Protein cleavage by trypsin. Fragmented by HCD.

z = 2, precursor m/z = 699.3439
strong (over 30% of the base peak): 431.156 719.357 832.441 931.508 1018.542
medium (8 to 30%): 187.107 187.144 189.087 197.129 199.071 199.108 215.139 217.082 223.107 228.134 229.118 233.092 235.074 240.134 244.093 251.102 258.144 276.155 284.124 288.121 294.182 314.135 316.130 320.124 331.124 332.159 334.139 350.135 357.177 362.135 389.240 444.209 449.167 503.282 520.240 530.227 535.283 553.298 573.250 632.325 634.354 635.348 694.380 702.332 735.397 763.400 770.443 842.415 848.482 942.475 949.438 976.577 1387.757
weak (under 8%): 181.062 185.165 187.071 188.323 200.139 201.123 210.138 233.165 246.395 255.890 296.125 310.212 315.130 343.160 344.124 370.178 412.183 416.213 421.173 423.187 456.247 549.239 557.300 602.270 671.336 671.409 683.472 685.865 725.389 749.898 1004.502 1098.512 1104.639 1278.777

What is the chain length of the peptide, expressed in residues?
12 residues in total.

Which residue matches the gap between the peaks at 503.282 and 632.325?
The spacing comes out at 129.043. That corresponds to glutamate (E), residue mass 129.043.

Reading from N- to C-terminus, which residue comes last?
The residue is lysine (K).

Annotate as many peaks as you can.
189.087 [a2], 199.071 [b2-H2O], 217.082 [b2], 258.144 [y2-H2O], 276.155 [y2], 331.124 [internal SEN], 357.177 [internal ENL], 362.135 [b3-H2O], 389.240 [y3], 444.209 [internal ISEN], 449.167 [b4-H2O], 503.282 [y4], 632.325 [y5], 702.332 [y6-NH3], 719.357 [y6], 832.441 [y7], 931.508 [y8], 1018.542 [y9]

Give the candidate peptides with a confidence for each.
ESYSVISENLEK [99%]

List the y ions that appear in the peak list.
y2, y3, y4, y5, y6, y7, y8 and y9.

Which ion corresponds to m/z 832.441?
Peak at m/z 832.441, assigned y7: the last 7 residues (ISENLEK), charge 1+.

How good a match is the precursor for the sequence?
The mass error is +0.8 ppm, as the calculated m/z is 699.3434.

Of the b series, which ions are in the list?
b2.